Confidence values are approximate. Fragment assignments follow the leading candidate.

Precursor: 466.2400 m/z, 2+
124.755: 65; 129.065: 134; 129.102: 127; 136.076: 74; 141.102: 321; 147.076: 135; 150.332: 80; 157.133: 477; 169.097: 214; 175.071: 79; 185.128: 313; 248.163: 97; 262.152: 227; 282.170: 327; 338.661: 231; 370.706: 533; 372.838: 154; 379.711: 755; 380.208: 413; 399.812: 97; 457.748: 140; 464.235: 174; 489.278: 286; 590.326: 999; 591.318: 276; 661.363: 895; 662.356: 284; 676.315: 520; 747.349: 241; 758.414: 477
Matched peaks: y2 +TK at 248.16, y4 +SE at 464.24, y6 +PD at 676.32, y6++ at 338.66, y7 +A at 747.35, b2 +AL at 185.13, y1-H2O at 129.10, a2 at 157.13
Putative peptide: ALAPDSETK - 98%
Mods: none; Calculated monoisotopic mass: 930.4658 Da; Error: -0.4 ppm; Matched intensity: 24%; Cleavages seen: 4 of 8; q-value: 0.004; Stretches of unproven order: A1-L2, P4-D5, S6-E7, T8-K9

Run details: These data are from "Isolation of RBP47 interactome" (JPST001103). Sample: Arabidopsis thaliana. Conditions of this sample: material: leaf; extract: anti-GFP immunoprecipitate, on-bead tryptic digest. Enzymatic digestion was performed using trypsin. The spectra were recorded on LTQ Orbitrap.